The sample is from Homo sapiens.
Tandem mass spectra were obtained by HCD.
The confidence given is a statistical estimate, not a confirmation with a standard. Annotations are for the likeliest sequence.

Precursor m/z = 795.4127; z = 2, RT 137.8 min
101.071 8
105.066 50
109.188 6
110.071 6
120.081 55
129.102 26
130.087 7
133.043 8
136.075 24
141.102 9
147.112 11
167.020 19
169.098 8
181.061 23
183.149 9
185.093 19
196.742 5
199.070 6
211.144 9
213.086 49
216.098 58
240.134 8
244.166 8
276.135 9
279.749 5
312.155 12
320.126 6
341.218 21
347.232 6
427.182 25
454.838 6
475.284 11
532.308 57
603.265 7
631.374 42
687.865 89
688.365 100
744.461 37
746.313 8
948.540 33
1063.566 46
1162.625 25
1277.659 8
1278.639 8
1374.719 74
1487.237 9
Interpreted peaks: 147.112 y1 +K | 347.232 y3 +SL | 475.284 y5 +GA | 532.308 y6 +G | 631.374 y7 +V | 744.461 y8 +L | 948.540 y10 +GF | 1063.566 y11 +D | 1162.625 y12 +V | 1277.659 y13 +D | 1374.719 y14 +P | 687.865 y14++ | 216.098 b2 +SQ | 129.102 y1-H2O | 130.087 y1-NH3 | 199.070 b2-NH3 | 185.093 int(PD-CO) | 213.086 int(PD) | 312.155 int(PDV) | 427.182 int(PDVD) | 101.071 imm Q | 120.081 imm F | 688.365 y14++ 13C
Peptide candidates: {"SQPDVDGFLVGGASLK": 0.99}
Molecular formula: C70H112N18O24 | Calculated monoisotopic mass: 1588.8097 Da | Backbone bonds with an ion: 11 of 15 | Measured neutral mass: 1588.811 Da | Order taken from the database: S1-Q2, G7-F8, G12-A13, S14-L15